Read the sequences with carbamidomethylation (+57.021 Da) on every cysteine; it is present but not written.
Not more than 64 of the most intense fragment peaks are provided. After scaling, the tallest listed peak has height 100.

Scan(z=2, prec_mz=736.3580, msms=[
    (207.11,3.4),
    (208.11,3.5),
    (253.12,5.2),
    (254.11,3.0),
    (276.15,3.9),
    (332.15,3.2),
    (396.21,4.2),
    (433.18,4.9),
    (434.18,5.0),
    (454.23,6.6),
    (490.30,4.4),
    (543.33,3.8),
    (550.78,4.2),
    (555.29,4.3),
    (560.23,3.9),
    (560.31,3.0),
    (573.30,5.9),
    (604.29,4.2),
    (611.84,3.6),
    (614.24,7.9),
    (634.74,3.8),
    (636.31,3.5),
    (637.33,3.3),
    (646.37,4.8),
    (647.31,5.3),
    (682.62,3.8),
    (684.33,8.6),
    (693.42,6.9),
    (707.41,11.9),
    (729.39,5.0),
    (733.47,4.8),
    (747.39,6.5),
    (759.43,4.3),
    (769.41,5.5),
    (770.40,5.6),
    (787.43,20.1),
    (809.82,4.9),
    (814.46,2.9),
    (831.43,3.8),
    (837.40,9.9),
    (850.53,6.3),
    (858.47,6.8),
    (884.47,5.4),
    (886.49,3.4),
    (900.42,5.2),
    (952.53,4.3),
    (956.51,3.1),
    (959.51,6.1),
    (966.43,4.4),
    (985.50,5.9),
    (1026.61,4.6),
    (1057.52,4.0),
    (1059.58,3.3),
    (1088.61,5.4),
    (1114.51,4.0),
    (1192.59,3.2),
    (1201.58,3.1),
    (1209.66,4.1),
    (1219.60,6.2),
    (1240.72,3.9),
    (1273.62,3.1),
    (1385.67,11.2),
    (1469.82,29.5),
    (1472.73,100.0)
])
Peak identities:
y2: 253.12
y5: 614.24
b3: 332.15
b5: 573.30
b6: 787.43
b7: 858.47
b8: 959.51
b10: 1219.60
y11-NH3++: 684.33
b5-H2O: 555.29
b6-H2O: 769.41
b6-NH3: 770.40
b10-H2O: 1201.58
b11-NH3: 1273.62
a2: 207.11
a6: 759.43
ATME internal: 433.18
ID: SFPQLK(hib)ATMEAY - 40% or anything else - 60%

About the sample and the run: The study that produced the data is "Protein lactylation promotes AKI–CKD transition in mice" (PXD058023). Source organism: Mus musculus. The sample: material: kidney. The digesting enzyme was trypsin. Which instrument? timsTOF Pro. These are deconvoluted peaks, so an ion of higher charge, the precursor included, can appear at its 1+ m/z.